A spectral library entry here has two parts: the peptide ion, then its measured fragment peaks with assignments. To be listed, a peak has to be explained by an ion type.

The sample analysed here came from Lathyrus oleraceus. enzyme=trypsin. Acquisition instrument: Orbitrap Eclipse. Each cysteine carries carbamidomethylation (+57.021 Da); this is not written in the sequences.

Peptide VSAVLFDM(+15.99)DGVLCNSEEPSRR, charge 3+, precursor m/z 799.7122
  120.080 (9) "Imm-F"
  159.112 (8) "a(2)"
  169.096 (15) "b(2)-18"
  175.118 (10) "y(1)"
  187.107 (8) "b(2)"
  240.134 (62) "b(3)-18"
  258.145 (25) "b(3)"
  329.218 (17) "a(4)"
  357.212 (16) "b(4)"
  371.229 (16) "internal-SAVL"
  498.277 (5) "y(4)-17"
  515.304 (7) "y(4)"
  624.294 (8) "y(10)^2+"
  693.331 (4) "y(12)-18^2+"
  702.339 (74) "y(12)^2+"
  759.853 (6) "y(13)^2+"
  760.351 (7) "y(13)^2+ isotope"
  801.368 (24) "y(14)-64^2+"
  833.370 (33) "y(14)^2+"
  858.884 (25) "y(15)-64^2+"
  890.883 (52) "y(15)^2+"
  932.419 (62) "y(16)-64^2+"
  955.908 (6) "y(16)-17^2+"
  964.418 (100) "y(16)^2+"
  988.960 (61) "y(17)-64^2+"
  1012.441 (8) "y(17)-17^2+"
  1020.959 (83) "y(17)^2+"
  1038.496 (13) "y(18)-64^2+"
  1070.494 (18) "y(18)^2+"
  1074.018 (10) "y(19)-64^2+"
  1106.009 (13) "y(19)^2+"
  1106.514 (20) "y(19)^2+ isotope"
  1141.009 (4) "y(20)-17^2+"
  1149.532 (11) "y(20)^2+"
  1150.029 (19) "y(20)^2+ isotope"
  1230.557 (7) "y(10)-17"
Reliability: high, 99%

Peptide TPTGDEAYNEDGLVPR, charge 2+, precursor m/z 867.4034
  171.113 (40) "a(2)"
  175.119 (9) "y(1)"
  199.108 (30) "b(2)"
  238.119 (9) "internal-PTG-18"
  255.145 (9) "y(2)-17"
  256.129 (6) "internal-PTG"
  272.172 (72) "y(2)"
  274.103 (8) "internal-TGD"
  282.145 (6) "b(3)-18"
  300.156 (11) "b(3)"
  339.166 (4) "b(4)-18"
  357.177 (6) "b(4)"
  371.157 (25) "internal-PTGD"
  371.241 (22) "y(3)"
  403.146 (5) "internal-TGDE"
  454.195 (10) "b(5)-18"
  472.205 (22) "b(5)"
  500.199 (10) "internal-PTGDE"
  541.347 (84) "y(5)"
  571.236 (9) "internal-PTGDEA"
  573.252 (5) "a(6)"
  583.237 (11) "b(6)-18"
  601.248 (16) "b(6)"
  644.289 (5) "a(7)"
  654.277 (11) "b(7)-18"
  656.374 (27) "y(6)"
  672.286 (14) "b(7)"
  759.349 (5) "y(14)-18^2+"
  785.416 (27) "y(7)"
  807.873 (10) "y(15)-18^2+"
  816.880 (71) "y(15)^2+"
  835.347 (7) "b(8)"
  858.398 (29) "parent-18^2+"
  882.437 (6) "y(8)-17"
  899.459 (81) "y(8)"
  1062.521 (100) "y(9)"
  1133.559 (82) "y(10)"
  1193.462 (7) "b(11)"
  1244.588 (10) "y(11)-18"
  1262.598 (50) "y(11)"
  1377.626 (25) "y(12)"
  1434.648 (66) "y(13)"
  1535.694 (42) "y(14)"
Reliability: high, 99%

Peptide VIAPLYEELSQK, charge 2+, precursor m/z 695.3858
  129.102 (8) "y(1)-18"
  130.086 (3) "y(1)-17"
  136.075 (6) "Imm-Y"
  141.102 (8) "internal-AP-28"
  147.112 (7) "y(1)"
  169.097 (6) "internal-AP"
  183.149 (30) "internal-PL-28"
  185.164 (95) "a(2)"
  211.144 (16) "internal-PL"
  213.159 (63) "b(2)"
  282.179 (4) "internal-IAP"
  284.197 (15) "b(3)"
  362.203 (12) "y(3)"
  374.210 (6) "internal-PLY"
  422.153 (4) "internal-YEE"
  475.285 (11) "y(4)"
  503.251 (7) "internal-PLYE"
  553.792 (91) "y(9)^2+"
  589.309 (28) "y(10)^2+"
  604.329 (13) "y(5)"
  632.297 (12) "internal-PLYEE"
  733.376 (26) "y(6)"
  745.379 (10) "internal-PLYEEL"
  896.438 (72) "y(7)"
  1009.522 (43) "y(8)"
  1106.575 (100) "y(9)"
  1177.613 (52) "y(10)"
Reliability: high, 99%

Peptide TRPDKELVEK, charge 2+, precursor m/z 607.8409
  129.102 (45) "y(1)-18"
  130.086 (33) "y(1)-17"
  147.112 (55) "y(1)"
  185.165 (8) "internal-LV-28"
  213.160 (4) "internal-LV"
  229.118 (6) "internal-VE"
  241.130 (57) "b(2)-17"
  258.148 (100) "y(2)-18"
  276.156 (87) "y(2)"
  341.184 (5) "internal-PDK"
  355.186 (16) "b(6)-18^2+"
  364.192 (11) "b(6)^2+"
  375.225 (32) "y(3)"
  420.734 (30) "b(7)^2+"
  461.263 (4) "b(8)-18^2+"
  470.242 (58) "b(4)"
  479.269 (9) "y(8)^2+"
  488.310 (23) "y(4)"
  525.785 (10) "b(9)-18^2+"
  534.791 (37) "b(9)^2+"
  583.312 (6) "internal-PDKEL"
  598.334 (16) "b(5)"
  598.839 (77) "parent-18^2+"
  599.333 (26) "parent-17^2+"
  617.354 (5) "y(5)"
  682.380 (11) "internal-PDKELV"
  699.383 (4) "a(6)"
  709.368 (7) "b(6)-18"
  727.379 (31) "b(6)"
  745.449 (19) "y(6)"
  812.468 (11) "a(7)"
  840.462 (39) "b(7)"
  911.537 (26) "a(8)"
  939.532 (71) "b(8)"
  957.532 (27) "y(8)"
  1040.582 (7) "a(9)"
  1068.575 (35) "b(9)"
Reliability: high, 99%

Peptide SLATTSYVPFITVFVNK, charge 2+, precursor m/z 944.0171
  120.080 (14) "Imm-F"
  136.075 (15) "Imm-Y"
  147.112 (17) "y(1)"
  173.128 (47) "a(2)"
  201.123 (37) "b(2)"
  254.150 (70) "b(3)-18"
  261.156 (22) "y(2)"
  272.160 (20) "b(3)"
  507.290 (32) "y(4)"
  606.361 (14) "y(5)"
  705.400 (17) "internal-PFITVF"
  707.403 (19) "y(6)"
  1064.614 (100) "y(9)"
  1163.684 (23) "y(10)"
  1164.683 (31) "y(10) isotope"
Reliability: high, 99%

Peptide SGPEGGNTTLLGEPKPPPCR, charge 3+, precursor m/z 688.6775
  175.118 (8) "y(1)"
  284.124 (9) "internal-GPE"
  313.657 (9) "y(5)^2+"
  452.251 (5) "internal-EPKP"
  519.262 (6) "y(9)^2+"
  529.257 (9) "y(4)"
  575.805 (5) "y(10)^2+"
  626.309 (60) "y(5)"
  632.347 (9) "y(11)^2+"
  640.661 (77) "y(18)^3+"
  659.666 (8) "y(19)^3+"
  682.872 (10) "y(12)^2+"
  733.395 (13) "y(13)^2+"
  790.416 (10) "y(14)^2+"
  818.929 (29) "y(15)^2+"
  847.439 (100) "y(16)^2+"
  851.457 (46) "y(7)"
  902.957 (12) "y(17)-18^2+"
  911.960 (43) "y(17)^2+"
  960.488 (8) "y(18)^2+"
  1037.517 (30) "y(9)"
  1150.598 (16) "y(10)"
  1263.679 (8) "y(11)"
Reliability: high, 99%